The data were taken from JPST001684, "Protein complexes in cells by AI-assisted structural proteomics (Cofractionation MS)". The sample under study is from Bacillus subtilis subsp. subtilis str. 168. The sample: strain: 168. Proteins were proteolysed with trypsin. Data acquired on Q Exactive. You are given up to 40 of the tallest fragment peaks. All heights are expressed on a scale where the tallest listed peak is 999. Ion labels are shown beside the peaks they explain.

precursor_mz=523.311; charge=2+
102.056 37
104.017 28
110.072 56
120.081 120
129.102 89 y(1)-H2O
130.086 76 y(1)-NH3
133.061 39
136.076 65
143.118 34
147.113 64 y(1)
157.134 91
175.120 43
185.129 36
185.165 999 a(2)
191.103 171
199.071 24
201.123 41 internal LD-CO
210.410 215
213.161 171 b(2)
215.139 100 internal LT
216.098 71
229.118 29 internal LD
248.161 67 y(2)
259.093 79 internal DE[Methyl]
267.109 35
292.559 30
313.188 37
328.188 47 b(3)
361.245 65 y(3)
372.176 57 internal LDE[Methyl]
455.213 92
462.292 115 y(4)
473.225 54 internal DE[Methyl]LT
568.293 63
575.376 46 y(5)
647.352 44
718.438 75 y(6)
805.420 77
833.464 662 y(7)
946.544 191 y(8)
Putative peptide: VLDE[Methyl]LTLTK, highly likely
Mods: methylation on E4; Elemental formula: C47H84N10O16; Calculated mass: 1044.6067 Da; Share of listed intensity explained: 68%; Bonds covered: 8 of 8; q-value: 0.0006; Protein match: Keratin, type I cytoskeletal 10 (KRT10, P13645); Observed mass: 1044.607 Da